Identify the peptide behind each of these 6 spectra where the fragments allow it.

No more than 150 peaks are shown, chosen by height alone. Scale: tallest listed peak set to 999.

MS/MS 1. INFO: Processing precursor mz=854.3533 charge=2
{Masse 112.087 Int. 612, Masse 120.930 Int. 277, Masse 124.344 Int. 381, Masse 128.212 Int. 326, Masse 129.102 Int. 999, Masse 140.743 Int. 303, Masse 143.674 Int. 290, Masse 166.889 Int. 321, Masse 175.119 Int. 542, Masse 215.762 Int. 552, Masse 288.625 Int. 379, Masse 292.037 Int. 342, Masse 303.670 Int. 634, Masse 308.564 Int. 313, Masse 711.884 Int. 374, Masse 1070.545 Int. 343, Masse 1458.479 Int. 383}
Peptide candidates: unidentified
Precursor neutral mass: 1706.692 Da

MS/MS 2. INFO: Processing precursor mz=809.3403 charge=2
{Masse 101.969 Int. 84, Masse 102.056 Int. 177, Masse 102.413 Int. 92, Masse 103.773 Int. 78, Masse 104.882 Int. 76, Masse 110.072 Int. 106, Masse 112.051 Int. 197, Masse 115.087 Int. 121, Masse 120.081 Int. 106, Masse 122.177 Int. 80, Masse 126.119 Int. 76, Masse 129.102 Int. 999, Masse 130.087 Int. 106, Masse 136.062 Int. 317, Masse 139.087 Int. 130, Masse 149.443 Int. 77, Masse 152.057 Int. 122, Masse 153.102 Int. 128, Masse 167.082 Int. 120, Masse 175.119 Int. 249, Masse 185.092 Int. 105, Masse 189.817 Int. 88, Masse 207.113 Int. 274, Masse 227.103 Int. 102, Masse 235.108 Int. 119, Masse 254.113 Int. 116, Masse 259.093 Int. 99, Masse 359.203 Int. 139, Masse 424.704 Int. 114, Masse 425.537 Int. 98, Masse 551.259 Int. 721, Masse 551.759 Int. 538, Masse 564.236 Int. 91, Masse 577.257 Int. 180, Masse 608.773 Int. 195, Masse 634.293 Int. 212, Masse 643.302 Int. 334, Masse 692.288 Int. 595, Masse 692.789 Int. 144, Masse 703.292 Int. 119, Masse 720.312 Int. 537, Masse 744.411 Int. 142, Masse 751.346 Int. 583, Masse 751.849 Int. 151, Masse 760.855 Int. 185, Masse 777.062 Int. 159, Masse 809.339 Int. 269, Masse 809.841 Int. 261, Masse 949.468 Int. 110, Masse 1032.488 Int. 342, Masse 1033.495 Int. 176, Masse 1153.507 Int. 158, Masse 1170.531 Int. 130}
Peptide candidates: no reliable match
Precursor neutral mass: 1616.666 Da

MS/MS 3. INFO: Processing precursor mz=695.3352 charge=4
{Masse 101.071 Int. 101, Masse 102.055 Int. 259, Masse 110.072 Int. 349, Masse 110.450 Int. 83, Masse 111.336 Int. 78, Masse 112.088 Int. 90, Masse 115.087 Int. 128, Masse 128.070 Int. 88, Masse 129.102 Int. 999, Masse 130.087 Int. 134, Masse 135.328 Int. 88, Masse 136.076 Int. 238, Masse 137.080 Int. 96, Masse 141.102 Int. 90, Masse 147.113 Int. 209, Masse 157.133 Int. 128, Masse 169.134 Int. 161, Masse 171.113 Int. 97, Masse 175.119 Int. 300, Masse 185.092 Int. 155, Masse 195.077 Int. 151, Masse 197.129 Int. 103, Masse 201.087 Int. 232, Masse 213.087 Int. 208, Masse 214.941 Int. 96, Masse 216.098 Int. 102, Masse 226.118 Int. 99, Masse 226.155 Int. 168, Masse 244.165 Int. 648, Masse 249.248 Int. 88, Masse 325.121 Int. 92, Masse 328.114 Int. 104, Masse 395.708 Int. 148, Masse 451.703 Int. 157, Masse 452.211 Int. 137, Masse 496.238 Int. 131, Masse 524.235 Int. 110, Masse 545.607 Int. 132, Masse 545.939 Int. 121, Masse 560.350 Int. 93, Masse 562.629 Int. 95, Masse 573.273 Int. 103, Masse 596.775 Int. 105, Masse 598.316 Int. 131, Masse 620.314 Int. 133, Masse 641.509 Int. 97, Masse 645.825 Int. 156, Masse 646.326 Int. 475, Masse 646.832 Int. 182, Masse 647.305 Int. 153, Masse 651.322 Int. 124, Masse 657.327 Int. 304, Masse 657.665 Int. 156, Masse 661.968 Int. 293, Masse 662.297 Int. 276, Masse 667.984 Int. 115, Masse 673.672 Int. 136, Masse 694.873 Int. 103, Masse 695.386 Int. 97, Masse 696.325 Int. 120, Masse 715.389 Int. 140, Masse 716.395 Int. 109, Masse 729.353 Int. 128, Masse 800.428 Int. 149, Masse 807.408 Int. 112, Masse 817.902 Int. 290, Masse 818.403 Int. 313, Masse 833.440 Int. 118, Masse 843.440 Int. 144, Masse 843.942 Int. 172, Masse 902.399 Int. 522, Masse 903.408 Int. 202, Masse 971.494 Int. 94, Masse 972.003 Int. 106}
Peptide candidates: no peptide assigned
Precursor neutral mass: 2777.312 Da

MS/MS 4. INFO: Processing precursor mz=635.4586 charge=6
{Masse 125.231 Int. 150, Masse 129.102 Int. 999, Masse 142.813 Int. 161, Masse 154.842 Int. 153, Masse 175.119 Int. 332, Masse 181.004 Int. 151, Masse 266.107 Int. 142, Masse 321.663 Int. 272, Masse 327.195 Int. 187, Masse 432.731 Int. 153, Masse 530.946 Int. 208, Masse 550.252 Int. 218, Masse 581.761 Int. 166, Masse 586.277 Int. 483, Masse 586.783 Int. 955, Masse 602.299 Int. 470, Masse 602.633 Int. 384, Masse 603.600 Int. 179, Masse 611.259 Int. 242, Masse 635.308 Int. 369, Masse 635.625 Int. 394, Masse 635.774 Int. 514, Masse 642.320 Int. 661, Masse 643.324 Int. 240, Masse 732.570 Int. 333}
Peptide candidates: no peptide assigned
Precursor neutral mass: 3806.708 Da

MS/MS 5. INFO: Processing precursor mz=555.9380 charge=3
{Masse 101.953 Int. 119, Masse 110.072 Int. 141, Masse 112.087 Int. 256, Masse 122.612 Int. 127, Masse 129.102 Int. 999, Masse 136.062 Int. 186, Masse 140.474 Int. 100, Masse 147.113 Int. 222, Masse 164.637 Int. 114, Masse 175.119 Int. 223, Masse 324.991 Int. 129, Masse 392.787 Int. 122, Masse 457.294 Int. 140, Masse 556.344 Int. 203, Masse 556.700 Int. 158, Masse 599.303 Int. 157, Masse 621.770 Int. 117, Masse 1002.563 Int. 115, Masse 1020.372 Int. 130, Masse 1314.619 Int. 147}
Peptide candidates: no confident match
Precursor neutral mass: 1664.792 Da

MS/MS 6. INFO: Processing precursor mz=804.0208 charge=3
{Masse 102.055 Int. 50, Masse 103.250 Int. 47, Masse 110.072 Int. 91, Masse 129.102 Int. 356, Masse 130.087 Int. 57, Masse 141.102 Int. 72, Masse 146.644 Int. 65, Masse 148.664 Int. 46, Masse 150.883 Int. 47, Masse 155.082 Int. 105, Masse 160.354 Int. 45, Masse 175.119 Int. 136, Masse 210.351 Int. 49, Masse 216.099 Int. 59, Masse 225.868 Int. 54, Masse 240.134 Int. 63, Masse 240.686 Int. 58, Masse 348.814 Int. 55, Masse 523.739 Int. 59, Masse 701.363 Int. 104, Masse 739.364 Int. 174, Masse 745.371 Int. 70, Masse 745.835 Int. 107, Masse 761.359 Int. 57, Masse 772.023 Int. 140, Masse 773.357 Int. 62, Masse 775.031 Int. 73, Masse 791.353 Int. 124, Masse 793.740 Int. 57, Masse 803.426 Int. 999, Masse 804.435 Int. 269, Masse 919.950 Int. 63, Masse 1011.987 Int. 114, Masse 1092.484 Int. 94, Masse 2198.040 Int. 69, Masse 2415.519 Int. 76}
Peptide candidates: not identified
Precursor neutral mass: 2409.041 Da

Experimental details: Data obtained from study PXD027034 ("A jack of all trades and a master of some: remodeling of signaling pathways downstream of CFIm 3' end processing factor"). The sample was prepared from Homo sapiens. Instrument | Q Exactive HF.